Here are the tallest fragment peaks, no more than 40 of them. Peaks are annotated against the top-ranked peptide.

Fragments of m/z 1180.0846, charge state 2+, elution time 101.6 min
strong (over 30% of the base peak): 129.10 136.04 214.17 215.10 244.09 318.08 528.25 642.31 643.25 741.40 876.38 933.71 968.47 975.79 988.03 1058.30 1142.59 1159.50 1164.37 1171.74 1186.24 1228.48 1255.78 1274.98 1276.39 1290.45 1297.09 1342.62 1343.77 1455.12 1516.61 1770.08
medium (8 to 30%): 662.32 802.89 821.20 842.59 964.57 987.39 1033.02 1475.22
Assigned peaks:
318.08,y3
528.25,y5
642.31,y6
741.40,y7
821.20,b7
129.10,y1-H2O
214.17,a2
662.32,a6
136.04,immonium Y
First choice: KIFSDVMEDLYNYVNPLNGK
How sure: 90%
Mods: none
Monoisotopic mass: 2358.1566 Da
Error: -0.8 ppm
Share of listed intensity explained: 29%
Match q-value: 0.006
Measured neutral mass: 2358.155 Da
Order taken from the database: K1-M7, E8-Y13, P16-L17, N18-K20

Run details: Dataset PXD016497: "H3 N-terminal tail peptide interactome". The biological material was derived from Xenopus laevis. The sample: material: egg extract; extract: biotinylated H3.3 N-terminal tail peptide pull-down, streptavidin beads. Proteins were proteolysed with trypsin. Fragmentation by HCD; spectra measured on Orbitrap Fusion. MS2 resolution: low (0.5 m/z tolerance).